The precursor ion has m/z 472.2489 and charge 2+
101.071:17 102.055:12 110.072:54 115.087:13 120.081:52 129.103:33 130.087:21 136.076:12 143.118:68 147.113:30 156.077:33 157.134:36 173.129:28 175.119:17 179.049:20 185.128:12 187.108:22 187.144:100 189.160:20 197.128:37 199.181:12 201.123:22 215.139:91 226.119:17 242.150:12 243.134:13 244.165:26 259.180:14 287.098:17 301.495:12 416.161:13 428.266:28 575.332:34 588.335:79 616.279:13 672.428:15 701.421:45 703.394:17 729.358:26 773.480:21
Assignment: TLISLMEH
ID confidence: 0.70
Other candidates: TLLSIMEH (prob. 0.25)
Measured neutral mass: 942.483 Da
Ion assignments, assuming the first: 187.144 a2, 215.139 b2, 110.072 immonium H, 197.128 b2-18, 156.077 y1, 729.358 y6, 616.279 y5, 416.161 y3, 102.055 immonium E

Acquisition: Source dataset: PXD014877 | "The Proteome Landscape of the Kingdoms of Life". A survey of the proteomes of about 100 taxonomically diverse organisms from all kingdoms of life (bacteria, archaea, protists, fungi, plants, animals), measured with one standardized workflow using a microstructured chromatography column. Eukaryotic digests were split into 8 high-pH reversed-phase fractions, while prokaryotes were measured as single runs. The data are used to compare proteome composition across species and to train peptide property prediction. Conditions of this sample: organism: Gallus gallus; fraction: high-pH fraction 7. The digesting enzyme was trypsin. Data were collected with HCD fragmentation on Q Exactive.